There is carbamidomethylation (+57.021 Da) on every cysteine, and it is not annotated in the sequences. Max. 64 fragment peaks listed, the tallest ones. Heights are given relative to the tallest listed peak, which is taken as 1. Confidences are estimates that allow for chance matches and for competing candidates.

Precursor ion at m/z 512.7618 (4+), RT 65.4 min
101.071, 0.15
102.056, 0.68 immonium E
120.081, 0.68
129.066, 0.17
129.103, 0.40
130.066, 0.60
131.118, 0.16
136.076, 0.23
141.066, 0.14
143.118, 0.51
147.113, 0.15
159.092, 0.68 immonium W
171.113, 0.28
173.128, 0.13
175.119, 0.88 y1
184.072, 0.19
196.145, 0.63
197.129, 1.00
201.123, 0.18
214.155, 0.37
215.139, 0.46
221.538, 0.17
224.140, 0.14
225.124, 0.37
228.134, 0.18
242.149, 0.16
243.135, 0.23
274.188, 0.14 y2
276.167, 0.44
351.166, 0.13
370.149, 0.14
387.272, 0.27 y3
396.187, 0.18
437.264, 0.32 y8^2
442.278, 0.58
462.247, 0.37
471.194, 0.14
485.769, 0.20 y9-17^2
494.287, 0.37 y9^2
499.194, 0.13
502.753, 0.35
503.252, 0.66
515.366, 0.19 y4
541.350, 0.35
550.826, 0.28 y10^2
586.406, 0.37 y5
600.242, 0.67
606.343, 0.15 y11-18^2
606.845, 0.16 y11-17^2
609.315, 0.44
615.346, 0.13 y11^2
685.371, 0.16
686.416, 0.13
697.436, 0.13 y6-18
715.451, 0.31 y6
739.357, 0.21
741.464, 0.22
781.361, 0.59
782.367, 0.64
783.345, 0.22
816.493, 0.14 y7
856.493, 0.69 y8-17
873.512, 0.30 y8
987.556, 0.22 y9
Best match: [Acetyl]-M[Oxidation]SGGWELELNGTEAKLVR, 90%
Mods: acetylation on the N-terminus and oxidation on M1 | Formula: C88H142N24O30S | Monoisotopic mass: 2047.0044 Da | Precursor error: +6.7 ppm | Matched intensity: 31% | Cleavages seen: 11 of 17 | Protein: Complement component 1 Q subcomponent-binding protein, mitochondrial (C1QBP, Q07021) | Protein's organism: Homo sapiens | Order not shown by the fragments: M1-L7

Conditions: Organism: Homo sapiens. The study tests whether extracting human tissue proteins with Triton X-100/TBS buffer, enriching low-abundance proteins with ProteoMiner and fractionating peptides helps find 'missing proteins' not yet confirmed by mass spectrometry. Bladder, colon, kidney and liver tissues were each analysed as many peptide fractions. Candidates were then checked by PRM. The sample: material: colon tissue; method: LC-MS/MS, Q Exactive HF. Protease for the digest: trypsin. MS2 fragmentation method: HCD.